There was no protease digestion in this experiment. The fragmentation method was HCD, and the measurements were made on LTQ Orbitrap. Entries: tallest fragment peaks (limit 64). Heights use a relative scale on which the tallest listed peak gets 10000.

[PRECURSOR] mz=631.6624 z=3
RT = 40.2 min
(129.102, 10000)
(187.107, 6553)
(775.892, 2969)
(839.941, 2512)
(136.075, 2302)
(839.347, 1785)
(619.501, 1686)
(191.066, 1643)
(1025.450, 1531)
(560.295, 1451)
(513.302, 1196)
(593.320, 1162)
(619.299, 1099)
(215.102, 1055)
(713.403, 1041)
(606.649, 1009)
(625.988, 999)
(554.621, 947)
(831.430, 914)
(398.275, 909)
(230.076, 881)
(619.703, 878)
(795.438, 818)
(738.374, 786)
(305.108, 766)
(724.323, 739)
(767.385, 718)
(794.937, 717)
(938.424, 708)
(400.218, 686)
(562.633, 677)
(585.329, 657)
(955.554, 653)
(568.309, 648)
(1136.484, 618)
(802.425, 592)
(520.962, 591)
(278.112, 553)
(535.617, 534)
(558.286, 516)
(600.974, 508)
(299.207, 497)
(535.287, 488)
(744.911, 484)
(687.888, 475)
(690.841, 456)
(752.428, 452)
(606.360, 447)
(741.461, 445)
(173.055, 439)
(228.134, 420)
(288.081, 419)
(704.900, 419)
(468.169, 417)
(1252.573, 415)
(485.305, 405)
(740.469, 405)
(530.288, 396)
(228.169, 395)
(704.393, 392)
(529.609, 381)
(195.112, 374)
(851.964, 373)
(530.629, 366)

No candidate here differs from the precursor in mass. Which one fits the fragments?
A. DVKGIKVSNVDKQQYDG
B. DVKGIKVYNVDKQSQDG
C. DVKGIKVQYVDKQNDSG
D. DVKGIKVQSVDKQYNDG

DVKGIKVQSVDKQYNDG, labeled D. Matched b and y ions stand at 10 for A, 10 for B, 9 for C and 20 for D.

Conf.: 0.99
Peak identities: [(191.066, "y2"), (305.108, "y3"), (468.169, "y4"), (724.323, "y6"), (839.347, "y7"), (938.424, "y8"), (1025.450, "y9"), (1252.573, "y11"), (690.841, "y12²⁺"), (775.892, "y14²⁺"), (839.941, "y15²⁺"), (560.295, "y15³⁺"), (593.320, "y16³⁺"), (215.102, "b2"), (400.218, "b4"), (513.302, "b5"), (740.469, "b7"), (955.554, "b9"), (585.329, "b11²⁺"), (713.403, "b13²⁺"), (794.937, "b14²⁺"), (851.964, "b15²⁺"), (173.055, "y2-H2O"), (288.081, "y3-NH3"), (1136.484, "y10-NH3"), (738.374, "y13-H2O²⁺"), (767.385, "y14-NH3²⁺"), (831.430, "y15-NH3²⁺"), (704.393, "b13-H2O²⁺"), (704.900, "b13-NH3²⁺"), (187.107, "a2"), (485.305, "a5"), (625.988, "parent-NH3³⁺"), (228.134, "int(VQ)"), (228.169, "int(VK)"), (230.076, "int(ND)"), (278.112, "int(YN)"), (299.207, "int(KGI)"), (398.275, "int(VKGI)"), (136.075, "immonium Y"), (795.438, "b14²⁺ 13C")]